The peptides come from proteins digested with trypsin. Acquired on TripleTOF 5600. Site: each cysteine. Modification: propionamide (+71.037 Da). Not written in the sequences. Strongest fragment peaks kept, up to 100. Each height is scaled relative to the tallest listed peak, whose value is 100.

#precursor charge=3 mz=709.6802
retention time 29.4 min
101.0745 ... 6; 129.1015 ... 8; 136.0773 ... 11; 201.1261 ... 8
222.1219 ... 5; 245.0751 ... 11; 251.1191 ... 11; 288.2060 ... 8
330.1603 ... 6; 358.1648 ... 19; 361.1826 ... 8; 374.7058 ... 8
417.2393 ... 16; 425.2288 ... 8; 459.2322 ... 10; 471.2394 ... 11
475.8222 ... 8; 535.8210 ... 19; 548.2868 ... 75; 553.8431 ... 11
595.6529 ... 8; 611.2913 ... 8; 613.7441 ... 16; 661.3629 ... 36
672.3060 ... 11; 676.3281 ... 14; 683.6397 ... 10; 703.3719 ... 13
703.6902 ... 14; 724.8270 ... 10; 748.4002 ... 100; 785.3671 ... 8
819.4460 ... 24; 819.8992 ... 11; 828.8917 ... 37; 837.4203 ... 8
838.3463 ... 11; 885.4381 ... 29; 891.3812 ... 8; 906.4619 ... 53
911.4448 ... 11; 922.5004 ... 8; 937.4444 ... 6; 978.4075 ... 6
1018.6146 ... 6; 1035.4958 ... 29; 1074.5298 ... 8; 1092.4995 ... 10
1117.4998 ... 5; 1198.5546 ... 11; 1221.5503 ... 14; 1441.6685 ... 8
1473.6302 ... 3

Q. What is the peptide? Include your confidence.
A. EDLLSQKDYESASLMEIR
Match confidence: almost certain, 99%

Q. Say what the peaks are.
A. 136.0773 = immonium Y, 245.0751 = b2, 288.2060 = y2, 330.1603 = a3, 358.1648 = b3, 374.7058 = y6^2, 417.2393 = y3, 471.2394 = b4, 548.2868 = y4, 611.2913 = b10^2, 661.3629 = y5, 703.6902 = prec-H2O^3, 724.8270 = b13-H2O^2, 748.4002 = y6, 785.3671 = y13^2, 819.4460 = y7, 819.8992 = y14-H2O^2, 828.8917 = y14^2, 885.4381 = y15^2, 906.4619 = y8, 911.4448 = b8-H2O, 1035.4958 = y9, 1074.5298 = b9-H2O, 1092.4995 = b9, 1198.5546 = y10, 1221.5503 = b10, 1441.6685 = y12

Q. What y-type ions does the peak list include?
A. y2, y3, y4, y5, y6, y7, y8, y9, y10, y12, y13, y14 and y15.

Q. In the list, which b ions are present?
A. b2, b3, b4, b9 and b10.

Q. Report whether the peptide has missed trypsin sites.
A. No cut occurred after K7, so the count is 1.

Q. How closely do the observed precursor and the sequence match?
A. The expected m/z is 709.6807, making the error -0.6 ppm.